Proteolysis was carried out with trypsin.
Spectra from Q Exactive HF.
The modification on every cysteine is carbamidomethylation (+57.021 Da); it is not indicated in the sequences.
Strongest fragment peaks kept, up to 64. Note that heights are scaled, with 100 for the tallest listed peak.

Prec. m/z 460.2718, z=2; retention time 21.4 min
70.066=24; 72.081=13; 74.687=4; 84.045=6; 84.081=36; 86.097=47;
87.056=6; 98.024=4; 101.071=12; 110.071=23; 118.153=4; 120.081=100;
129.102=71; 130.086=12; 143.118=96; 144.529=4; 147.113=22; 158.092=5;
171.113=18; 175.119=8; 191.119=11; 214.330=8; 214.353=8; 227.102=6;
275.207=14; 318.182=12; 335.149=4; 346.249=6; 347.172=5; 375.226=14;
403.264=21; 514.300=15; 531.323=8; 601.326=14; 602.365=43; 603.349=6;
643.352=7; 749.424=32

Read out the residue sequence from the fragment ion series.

The 2+ precursor ion, m/z 460.2718, has neutral mass 918.529 Da.

y series, read from the C-terminus, starting from water plus a proton (19.018):
y1 147.113: +128.095 = K
y2 275.207: +128.094 = K
y3 346.249: +71.042 = A
y4 403.264: +57.015 = G
y5 531.323: +128.059 = Q
y6 602.365: +71.042 = A
y7 749.424: +147.059 = F
Whole peptide (MH+) minus the last y ion: 170.11 = a mass that would fit A + V, or G + L/I

For the b series, read from the N-terminus and start from a proton (1.007):
b2 171.113: +170.106 = a mass that would fit A + V, or G + L/I
b3 318.182: +147.069 = F

From these steps alone: <170.106>FAQGAKK.

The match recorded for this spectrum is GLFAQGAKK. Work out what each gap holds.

170.106: GL, 170.106 by calculation
Total: 918.529 Da calculated, 918.529 Da from the precursor.

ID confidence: confident
Annotated peaks: 147.11 (y1), 275.21 (y2), 346.25 (y3), 403.26 (y4), 531.32 (y5), 602.37 (y6), 749.42 (y7), 375.23 (y7²⁺), 171.11 (b2), 318.18 (b3), 129.10 (y1-H2O), 130.09 (y1-NH3), 514.30 (y5-NH3), 143.12 (a2), 347.17 (int. FAQ), 84.05 (imm(Q-NH3)), 84.08 (imm(K-NH3)), 86.10 (imm(L/I)), 101.07 (imm(Q)), 120.08 (imm(F))